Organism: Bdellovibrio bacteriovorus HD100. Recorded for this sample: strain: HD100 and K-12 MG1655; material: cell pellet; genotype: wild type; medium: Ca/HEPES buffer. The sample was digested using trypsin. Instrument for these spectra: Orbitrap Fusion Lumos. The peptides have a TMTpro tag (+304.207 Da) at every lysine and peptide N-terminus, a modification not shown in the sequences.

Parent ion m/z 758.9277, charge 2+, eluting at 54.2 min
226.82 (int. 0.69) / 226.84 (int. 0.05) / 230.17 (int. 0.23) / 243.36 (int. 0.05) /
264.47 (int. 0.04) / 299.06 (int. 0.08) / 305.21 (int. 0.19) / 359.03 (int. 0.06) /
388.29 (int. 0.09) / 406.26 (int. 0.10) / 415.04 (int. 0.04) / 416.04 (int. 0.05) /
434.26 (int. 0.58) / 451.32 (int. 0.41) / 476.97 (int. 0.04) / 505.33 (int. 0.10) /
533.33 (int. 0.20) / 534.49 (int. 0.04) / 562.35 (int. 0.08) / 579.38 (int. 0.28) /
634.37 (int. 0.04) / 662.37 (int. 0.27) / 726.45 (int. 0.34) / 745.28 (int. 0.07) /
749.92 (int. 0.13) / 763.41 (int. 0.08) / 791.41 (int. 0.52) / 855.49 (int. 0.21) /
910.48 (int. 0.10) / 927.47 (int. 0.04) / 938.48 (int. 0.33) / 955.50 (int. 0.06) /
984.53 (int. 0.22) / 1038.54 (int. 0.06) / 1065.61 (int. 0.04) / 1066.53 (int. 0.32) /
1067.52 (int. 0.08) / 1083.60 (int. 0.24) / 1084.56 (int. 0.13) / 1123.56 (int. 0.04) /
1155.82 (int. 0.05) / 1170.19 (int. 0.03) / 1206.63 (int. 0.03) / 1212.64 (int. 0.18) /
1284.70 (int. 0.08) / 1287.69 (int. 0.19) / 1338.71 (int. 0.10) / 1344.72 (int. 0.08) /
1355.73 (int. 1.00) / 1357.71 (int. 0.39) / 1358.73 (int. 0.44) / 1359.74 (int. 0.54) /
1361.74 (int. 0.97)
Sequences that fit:
- EVEEFQK, very strong
Modifications: only the fixed ones
Chemical formula: C56[13C]14H111N11[15N]4O21
Mass error: -1.4 ppm
Intensity explained: 44%
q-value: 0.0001
Protein: Ribosomal RNA small subunit methyltransferase E (Bd3271, Q6MI96)
Position in protein: 213-219
Taxon: Bdellovibrio bacteriovorus
Stretches of unproven order: none
Matched peaks: cleaved tag 305.21, a1 406.26, b1 434.26, y1 451.32, a2 505.33, b2 533.33, y2-17 562.35, y2 579.38, a3 634.37, b3 662.37, y3 726.45, precursor-18^2 749.92, a4 763.41, b4 791.41, y4 855.49, a5 910.48, b5 938.48, y5 984.53, a6 1038.54, b6 1066.53, y6 1083.60